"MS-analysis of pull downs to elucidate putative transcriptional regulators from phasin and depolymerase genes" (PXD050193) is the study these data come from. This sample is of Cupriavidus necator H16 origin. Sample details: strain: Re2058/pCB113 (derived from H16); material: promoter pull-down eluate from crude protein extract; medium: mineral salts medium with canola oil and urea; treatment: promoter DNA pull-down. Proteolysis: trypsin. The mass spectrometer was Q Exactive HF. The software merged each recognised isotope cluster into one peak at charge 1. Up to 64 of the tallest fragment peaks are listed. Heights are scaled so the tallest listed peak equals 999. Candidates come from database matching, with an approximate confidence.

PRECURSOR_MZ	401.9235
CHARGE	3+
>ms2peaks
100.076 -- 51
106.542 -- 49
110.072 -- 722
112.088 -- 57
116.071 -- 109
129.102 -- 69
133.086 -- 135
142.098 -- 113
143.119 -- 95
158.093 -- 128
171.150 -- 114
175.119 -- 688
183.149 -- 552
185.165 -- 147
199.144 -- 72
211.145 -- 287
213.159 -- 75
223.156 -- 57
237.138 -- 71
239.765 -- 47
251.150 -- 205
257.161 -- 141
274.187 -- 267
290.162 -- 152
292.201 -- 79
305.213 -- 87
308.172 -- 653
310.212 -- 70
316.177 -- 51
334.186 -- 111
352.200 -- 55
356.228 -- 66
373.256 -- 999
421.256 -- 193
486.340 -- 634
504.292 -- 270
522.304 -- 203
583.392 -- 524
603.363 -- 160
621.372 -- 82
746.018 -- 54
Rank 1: AVHLTVPLVVR [firm, 99%]
Formula: C56H98N16O13; Error: -1.0 ppm; Intensity explained: 90%; Backbone bonds with an ion: 8 of 10; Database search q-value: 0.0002; Neutral mass: 1202.749 Da; Order taken from the database: A1-H3
Peak identities:
110.072  Imm-H
112.088  Imm-R-NH3
143.119  a2
158.093  y1-NH3
171.150  int. VV-CO
175.119  y1
183.149  int. PL-CO
185.165  int. LV-CO
199.144  int. VV
211.145  int. PL
213.159  int. LV
223.156  int. HL-CO
251.150  int. HL
257.161  y2-NH3
274.187  y2
290.162  b3-H2O
292.201  y5++
308.172  b3
310.212  int. VPL
334.186  int. HLT-H2O
352.200  int. HLT
356.228  y3-NH3
373.256  y3
421.256  b4
486.340  y4
504.292  b5-H2O
522.304  b5
583.392  y5
603.363  b6-H2O
621.372  b6